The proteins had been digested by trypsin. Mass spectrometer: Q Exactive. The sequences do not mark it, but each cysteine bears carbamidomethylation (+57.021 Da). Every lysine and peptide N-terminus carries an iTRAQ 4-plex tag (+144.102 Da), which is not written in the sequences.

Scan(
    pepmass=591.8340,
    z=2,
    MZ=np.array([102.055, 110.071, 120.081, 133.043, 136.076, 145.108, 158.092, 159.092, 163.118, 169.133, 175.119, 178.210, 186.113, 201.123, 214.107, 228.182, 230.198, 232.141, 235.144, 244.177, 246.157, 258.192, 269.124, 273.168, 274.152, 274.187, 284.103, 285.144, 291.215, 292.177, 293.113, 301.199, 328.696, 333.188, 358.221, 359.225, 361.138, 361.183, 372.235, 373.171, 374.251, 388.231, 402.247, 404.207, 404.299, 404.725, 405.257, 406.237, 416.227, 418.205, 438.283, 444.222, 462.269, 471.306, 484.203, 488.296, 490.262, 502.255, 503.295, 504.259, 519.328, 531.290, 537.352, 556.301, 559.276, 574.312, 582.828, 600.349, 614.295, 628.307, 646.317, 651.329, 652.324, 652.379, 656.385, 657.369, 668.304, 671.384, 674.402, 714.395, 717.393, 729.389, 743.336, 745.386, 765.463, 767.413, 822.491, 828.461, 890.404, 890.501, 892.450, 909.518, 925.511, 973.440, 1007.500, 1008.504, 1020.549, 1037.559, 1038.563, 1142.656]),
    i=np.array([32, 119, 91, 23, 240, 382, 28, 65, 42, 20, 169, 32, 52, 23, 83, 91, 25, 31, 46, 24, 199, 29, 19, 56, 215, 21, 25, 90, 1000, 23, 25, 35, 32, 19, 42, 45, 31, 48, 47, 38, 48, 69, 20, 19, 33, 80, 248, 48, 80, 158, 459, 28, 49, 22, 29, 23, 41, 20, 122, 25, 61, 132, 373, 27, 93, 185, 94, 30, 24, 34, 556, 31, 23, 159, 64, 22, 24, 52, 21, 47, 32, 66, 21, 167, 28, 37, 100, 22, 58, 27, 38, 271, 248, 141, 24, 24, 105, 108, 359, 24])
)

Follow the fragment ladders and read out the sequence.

The precursor has m/z 591.8340 and charge 2+, which gives a neutral mass of 1181.653 Da.

Beginning at water plus a proton (19.018), read the y ions from the C-terminus:
y1 291.215: +272.197 = K(+144.10)
y2 438.283: +147.068 = F
y3 537.352: +99.069 = V
y4 652.379: +115.027 = D
y5 765.463: +113.084 = L/I
y6 822.491: +57.028 = G
y7 909.518: +87.027 = S
What is left from the last y ion to MH+: 273.14 = E with the terminal +144.10

b ions: N-terminus first, starting mass one proton (1.007):
b1 274.152: +273.145 = E with the terminal +144.10
b2 361.183: +87.031 = S
b3 418.205: +57.022 = G
b4 531.290: +113.085 = L/I
b5 646.317: +115.027 = D
b6 745.386: +99.069 = V
b7 892.450: +147.064 = F
MH+ less water exceeds the last b ion by 272.20, corresponding to K(+144.10)

Record: peptide ESGLDVFK, matched; mass 1181.654 Da, calculated. The steps do not tell L from I, so the letters chosen there are not shown by the ladders.

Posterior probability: 99%
Explained peaks: 102.055: E immonium; 120.081: F immonium; 145.108: whole tag; 246.157: a(1); 274.152: b(1); 274.187: y(1)-NH3; 291.215: y(1); 333.188: a(2); 361.183: b(2); 373.171: int. SGLD; 418.205: b(3); 438.283: y(2); 503.295: a(4); 531.290: b(4); 537.352: y(3); 582.828: precursor-H2O++; 628.307: b(5)-H2O; 646.317: b(5); 652.379: y(4); 717.393: a(6); 745.386: b(6); 765.463: y(5); 822.491: y(6); 892.450: b(7); 909.518: y(7)